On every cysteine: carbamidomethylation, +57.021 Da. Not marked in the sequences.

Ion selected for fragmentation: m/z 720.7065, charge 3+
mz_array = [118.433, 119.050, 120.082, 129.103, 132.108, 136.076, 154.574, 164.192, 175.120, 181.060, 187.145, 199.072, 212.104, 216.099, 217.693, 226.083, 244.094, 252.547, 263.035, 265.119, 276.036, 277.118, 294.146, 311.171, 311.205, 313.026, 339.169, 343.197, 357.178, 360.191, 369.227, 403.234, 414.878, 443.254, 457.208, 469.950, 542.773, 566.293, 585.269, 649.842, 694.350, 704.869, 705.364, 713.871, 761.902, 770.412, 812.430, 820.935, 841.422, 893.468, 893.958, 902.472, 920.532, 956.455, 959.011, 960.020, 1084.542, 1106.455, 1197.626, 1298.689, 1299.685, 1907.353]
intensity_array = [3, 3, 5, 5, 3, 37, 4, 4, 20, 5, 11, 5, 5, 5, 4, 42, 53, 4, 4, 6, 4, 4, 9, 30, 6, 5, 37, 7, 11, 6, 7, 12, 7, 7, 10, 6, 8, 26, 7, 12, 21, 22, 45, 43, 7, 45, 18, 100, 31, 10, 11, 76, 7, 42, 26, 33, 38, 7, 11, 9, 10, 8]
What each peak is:
y1 +R	175.120
y3 +ID	403.234
y4 +Y	566.293
y5 +Q	694.350
y6 +F	841.422
y7 +D	956.455
y8 +K	1084.542
y8²⁺	542.773
y9 +L	1197.626
y10 +T	1298.689
y10²⁺	649.842
y11²⁺ +Q	713.871
y12²⁺ +I	770.412
y13²⁺ +T	820.935
y14²⁺ +Y	902.472
y15²⁺ +L	959.011
b2 +EN	244.094
b3 +L	357.178
y11-H2O²⁺	704.869
y11-NH3²⁺	705.364
y12-NH3²⁺	761.902
y13-NH3²⁺	812.430
y14-H2O²⁺	893.468
y14-NH3²⁺	893.958
b2-H2O	226.083
b3-H2O	339.169
a2	216.099
int(YT)	265.119
int(TIQ)	343.197
immonium F	120.082
immonium Y	136.076
y10 isotope	1299.685
Proposed peptides:
1) ENLYTIQTLKDFQYIDR (99%)
Modifications: none; Molecular formula: C98H150N24O31; Share of listed intensity explained: 79%; Protein: Epsin-3 (EPN3, Q9H201); Taxon: Homo sapiens; Precursor neutral mass: 2159.098 Da

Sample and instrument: organism=Homo sapiens. Enzyme used for proteolysis: trypsin. Fragment ions were generated by HCD.